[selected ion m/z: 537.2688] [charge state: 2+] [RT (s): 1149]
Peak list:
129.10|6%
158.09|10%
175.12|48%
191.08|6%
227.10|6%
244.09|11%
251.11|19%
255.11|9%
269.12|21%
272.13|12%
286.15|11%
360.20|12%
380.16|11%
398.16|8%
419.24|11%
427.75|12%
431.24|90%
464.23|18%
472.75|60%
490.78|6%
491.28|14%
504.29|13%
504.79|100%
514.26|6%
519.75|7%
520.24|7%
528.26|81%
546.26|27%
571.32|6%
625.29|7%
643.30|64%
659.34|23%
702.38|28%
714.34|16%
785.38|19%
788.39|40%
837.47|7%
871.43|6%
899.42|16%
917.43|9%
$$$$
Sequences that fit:
1. ERELDAANR (high)
Mods: none
Monoisotopic mass: 1072.5261 Da
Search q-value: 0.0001
Precursor neutral mass: 1072.523 Da
Order taken from the database: none
Peak labels: 175.12: y1; 360.20: y3; 431.24: y4; 546.26: y5; 659.34: y6; 788.39: y7; 472.75: y8 2+; 286.15: b2; 643.30: b5; 714.34: b6; 785.38: b7; 899.42: b8; 158.09: y1-NH3; 272.13: y2-NH3; 464.23: y8-NH3 2+; 269.12: b2-NH3; 398.16: b3-NH3; 625.29: b5-H2O; 871.43: a8; 528.26: p-H2O 2+; 514.26: RELD internal

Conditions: Organism of origin: Marchantia polymorpha. Enzymatic digestion was performed using trypsin. The instrument in this experiment was Orbitrap Exploris 480; ions were fragmented by HCD.